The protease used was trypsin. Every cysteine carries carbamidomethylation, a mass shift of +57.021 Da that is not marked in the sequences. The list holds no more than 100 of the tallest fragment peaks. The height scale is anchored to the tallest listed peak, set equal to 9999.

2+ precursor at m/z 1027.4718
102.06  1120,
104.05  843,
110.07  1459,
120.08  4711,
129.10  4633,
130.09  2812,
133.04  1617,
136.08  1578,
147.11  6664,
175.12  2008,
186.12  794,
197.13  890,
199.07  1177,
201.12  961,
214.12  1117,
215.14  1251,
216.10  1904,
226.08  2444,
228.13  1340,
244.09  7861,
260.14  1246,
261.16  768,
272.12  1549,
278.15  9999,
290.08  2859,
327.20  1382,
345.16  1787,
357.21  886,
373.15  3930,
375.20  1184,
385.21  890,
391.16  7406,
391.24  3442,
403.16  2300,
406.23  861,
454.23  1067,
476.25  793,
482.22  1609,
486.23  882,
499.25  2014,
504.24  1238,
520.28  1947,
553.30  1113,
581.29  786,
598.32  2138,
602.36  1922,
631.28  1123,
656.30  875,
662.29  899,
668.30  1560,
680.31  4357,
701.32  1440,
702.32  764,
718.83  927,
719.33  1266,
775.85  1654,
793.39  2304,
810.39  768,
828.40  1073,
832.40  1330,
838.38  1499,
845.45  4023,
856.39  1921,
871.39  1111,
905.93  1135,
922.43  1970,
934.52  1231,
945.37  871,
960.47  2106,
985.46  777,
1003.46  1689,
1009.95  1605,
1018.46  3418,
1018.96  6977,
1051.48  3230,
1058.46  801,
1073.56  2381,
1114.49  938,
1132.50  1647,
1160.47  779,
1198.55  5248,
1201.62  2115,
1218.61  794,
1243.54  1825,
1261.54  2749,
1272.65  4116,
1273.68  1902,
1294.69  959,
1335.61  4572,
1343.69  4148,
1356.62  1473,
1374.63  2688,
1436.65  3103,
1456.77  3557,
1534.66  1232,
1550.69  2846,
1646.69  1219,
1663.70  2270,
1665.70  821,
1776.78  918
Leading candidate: none found